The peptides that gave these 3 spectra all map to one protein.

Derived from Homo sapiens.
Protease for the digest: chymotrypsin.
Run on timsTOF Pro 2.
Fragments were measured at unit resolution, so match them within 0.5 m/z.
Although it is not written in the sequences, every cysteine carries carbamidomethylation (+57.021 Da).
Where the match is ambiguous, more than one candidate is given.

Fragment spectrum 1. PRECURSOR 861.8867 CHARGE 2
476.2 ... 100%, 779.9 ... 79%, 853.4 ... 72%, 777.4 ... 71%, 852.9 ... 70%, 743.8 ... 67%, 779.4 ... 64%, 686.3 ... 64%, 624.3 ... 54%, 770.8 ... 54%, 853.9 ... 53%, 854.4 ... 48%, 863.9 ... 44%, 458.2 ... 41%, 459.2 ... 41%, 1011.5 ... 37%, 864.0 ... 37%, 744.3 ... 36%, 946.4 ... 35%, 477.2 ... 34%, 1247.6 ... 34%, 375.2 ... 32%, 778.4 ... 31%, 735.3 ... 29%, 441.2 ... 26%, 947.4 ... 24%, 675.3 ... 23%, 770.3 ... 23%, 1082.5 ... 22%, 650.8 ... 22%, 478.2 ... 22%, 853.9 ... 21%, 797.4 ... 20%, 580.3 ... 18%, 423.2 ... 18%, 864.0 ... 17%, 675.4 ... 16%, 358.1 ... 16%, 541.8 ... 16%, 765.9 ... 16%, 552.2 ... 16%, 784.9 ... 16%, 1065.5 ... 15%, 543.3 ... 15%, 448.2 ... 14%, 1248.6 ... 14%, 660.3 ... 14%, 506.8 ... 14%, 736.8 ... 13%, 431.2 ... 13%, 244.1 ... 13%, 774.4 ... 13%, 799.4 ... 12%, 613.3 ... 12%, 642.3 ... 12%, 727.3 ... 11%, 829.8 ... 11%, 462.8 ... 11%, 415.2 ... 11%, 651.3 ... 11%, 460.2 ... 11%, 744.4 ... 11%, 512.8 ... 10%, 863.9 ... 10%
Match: QDMTPSSKAPQEADAF, probability 0.99
Assignments: 476.2 b4 | 777.4 y7 | 852.9 parent-H2O(2+) | 743.8 b14(2+) | 779.4 b15(2+) | 686.3 b13(2+) | 624.3 y12(2+) | 458.2 b4-H2O | 946.4 b9 | 477.2 b4 M+1 | 1247.6 y12 | 375.2 b3 | 778.4 y7 M+1 | 947.4 b9 M+1 | 650.8 b12(2+) | 423.2 y4 | 358.1 b3-NH3 | 552.2 y5 | 448.2 a4 | 1248.6 y12 M+1 | 660.3 b6 | 244.1 b2 | 642.3 b6-H2O

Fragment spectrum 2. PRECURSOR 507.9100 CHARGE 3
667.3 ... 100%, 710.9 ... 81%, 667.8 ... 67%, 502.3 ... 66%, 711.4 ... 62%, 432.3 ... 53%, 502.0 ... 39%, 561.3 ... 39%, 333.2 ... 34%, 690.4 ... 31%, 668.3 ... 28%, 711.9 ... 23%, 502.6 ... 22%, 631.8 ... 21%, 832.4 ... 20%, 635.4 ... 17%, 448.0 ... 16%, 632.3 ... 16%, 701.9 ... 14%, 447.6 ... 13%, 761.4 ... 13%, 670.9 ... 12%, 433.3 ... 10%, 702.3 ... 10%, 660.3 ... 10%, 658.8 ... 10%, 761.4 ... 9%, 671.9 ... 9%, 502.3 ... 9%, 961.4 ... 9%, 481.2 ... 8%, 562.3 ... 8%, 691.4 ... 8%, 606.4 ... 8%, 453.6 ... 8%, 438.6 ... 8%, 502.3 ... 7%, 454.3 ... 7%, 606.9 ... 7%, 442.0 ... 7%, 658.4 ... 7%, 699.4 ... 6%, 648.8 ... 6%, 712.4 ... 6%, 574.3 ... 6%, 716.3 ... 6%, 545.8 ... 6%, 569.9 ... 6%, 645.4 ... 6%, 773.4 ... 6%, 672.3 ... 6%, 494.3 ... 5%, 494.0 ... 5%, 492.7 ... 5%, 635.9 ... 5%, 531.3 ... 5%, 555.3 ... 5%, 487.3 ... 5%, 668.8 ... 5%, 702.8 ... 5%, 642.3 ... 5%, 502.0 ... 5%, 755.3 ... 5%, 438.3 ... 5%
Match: TSADRETAEEVSAR, probability 0.99
Assignments: 667.3 y12(2+) | 710.9 y13(2+) | 502.3 parent-H2O(3+) | 432.3 y4 | 561.3 y5 | 333.2 y3 | 690.4 y6 | 631.8 y11(2+) | 832.4 b8 | 701.9 y13-H2O(2+) | 761.4 y7 or b7 | 433.3 y4 M+1 | 660.3 b6 | 961.4 b9 | 481.2 b9(2+) | 562.3 y5 M+1 | 691.4 y6 M+1 | 574.3 y10(2+) | 545.8 b10(2+) | 672.3 y6-H2O | 531.3 b5 | 642.3 b6-H2O

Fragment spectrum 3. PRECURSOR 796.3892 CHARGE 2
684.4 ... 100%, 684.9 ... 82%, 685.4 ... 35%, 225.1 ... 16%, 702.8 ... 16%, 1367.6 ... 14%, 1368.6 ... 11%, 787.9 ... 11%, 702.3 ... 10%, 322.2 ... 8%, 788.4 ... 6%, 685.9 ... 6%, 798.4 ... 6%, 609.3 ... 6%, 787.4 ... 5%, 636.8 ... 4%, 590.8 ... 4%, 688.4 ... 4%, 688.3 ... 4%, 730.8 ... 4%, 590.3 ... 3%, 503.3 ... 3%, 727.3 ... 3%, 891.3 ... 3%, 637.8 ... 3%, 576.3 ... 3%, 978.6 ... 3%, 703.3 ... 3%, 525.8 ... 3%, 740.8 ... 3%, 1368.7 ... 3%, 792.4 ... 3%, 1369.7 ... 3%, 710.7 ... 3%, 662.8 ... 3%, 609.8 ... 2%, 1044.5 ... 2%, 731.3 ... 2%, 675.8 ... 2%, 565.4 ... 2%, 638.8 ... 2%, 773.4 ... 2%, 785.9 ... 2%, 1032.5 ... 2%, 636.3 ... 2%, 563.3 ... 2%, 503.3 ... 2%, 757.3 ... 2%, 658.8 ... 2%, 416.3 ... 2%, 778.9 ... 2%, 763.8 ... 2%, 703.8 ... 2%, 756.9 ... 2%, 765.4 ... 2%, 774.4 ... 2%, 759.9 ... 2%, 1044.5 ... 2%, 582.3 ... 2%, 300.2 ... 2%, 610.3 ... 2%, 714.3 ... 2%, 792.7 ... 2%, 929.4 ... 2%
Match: SHPPEIKDQGGAGEGL, probability 0.99
Assignments: 684.4 y14(2+) | 225.1 b2 | 1367.6 y14 | 1368.6 y14 M+1 | 702.3 b14(2+) | 322.2 b3 | 787.4 parent-H2O(2+) | 688.4 y8 | 503.3 y6 | 1044.5 y11 | 1032.5 b9 | 300.2 y3-H2O

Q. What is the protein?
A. Microtubule-associated protein 2 (MAP2, P11137).